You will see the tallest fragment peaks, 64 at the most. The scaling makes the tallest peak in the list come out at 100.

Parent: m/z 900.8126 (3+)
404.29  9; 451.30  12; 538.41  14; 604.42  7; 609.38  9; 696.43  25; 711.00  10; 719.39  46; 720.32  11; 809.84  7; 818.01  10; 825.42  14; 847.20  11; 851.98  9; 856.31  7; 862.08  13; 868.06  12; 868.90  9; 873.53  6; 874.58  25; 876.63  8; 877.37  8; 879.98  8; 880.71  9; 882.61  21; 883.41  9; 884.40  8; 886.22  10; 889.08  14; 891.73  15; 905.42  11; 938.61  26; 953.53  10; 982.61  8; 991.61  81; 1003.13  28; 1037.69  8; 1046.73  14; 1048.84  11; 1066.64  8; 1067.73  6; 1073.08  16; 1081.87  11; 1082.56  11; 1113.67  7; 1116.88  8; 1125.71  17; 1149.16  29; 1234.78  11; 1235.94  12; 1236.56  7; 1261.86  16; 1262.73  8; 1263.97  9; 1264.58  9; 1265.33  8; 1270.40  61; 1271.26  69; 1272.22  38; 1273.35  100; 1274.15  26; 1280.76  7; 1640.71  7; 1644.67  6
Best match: [TMTpro]-VAEDGETREETLLQESASK[TMTpro], almost certain
Monoisotopic mass: 2699.4111 Da | Error: +1.8 ppm | Explained intensity: 46% | Cleavages seen: 13 of 18 | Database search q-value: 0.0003 | Protein match: Protein bicaudal D homolog 1 (BICD1, Q96G01) | Species: Homo sapiens | Observed mass: 2699.416 Da
Annotation: b1 (404.29), y1 (451.30), y2 (538.41), b3 (604.42), y3 (609.38), y4 (696.43), b10^2 (711.00), b4 (719.39), b4+i (720.32), b12^2 (818.01), y5 (825.42), b13^2 (874.58), a6 (877.37), b6 (905.42), b14^2 (938.61), y6 (953.53), y15-H2O^2 (982.61), y15^2 (991.61), b15^2 (1003.13), b16-H2O^2 (1037.69), b16^2 (1046.73), y16^2 (1048.84), y7 (1066.64), y7+i (1067.73), b17-H2O^2 (1073.08), b17^2 (1081.87), y17^2 (1113.67), b18^2 (1125.71), y18^2 (1149.16), y9 (1280.76)

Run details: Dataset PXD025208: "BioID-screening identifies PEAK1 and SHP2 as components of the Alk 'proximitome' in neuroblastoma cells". Derived from Homo sapiens. Experimental condition: strain: neuroblastoma cell line expressing inducible ALK-BirA*; material: cells; extract: streptavidin pull-down of biotinylated proteins. The protein sample was treated with trypsin for digestion. Fragmentation was carried out by CID, with Orbitrap Fusion Lumos as the instrument. Fragment masses are of low resolution, good to about 0.5 m/z.